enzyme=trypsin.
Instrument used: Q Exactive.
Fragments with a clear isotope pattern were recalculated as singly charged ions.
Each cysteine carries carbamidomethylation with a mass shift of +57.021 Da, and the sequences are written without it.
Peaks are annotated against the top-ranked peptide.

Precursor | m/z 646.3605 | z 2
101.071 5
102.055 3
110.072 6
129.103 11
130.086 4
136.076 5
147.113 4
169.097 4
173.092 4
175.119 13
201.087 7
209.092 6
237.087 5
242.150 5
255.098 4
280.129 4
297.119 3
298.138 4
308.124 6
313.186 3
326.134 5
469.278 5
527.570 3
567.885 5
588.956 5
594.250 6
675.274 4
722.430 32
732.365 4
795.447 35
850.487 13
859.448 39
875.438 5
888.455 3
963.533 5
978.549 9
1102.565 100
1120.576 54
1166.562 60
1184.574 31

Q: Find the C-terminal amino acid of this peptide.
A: Lysine [K].

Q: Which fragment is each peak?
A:
ion	m/z
y(1) +K	147.113
y(4) +PPQ	469.278
y(6) +PR	722.430
y(7) +Q	850.487
y(8) +Q	978.549
b(2) +EA	201.087
y(1)-H2O	129.103
y(1)-NH3	130.086
a(1)	102.055
a(2)	173.092
imm(Q)	101.071

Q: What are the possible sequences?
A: EALQQPRPPQK
ID confidence: confident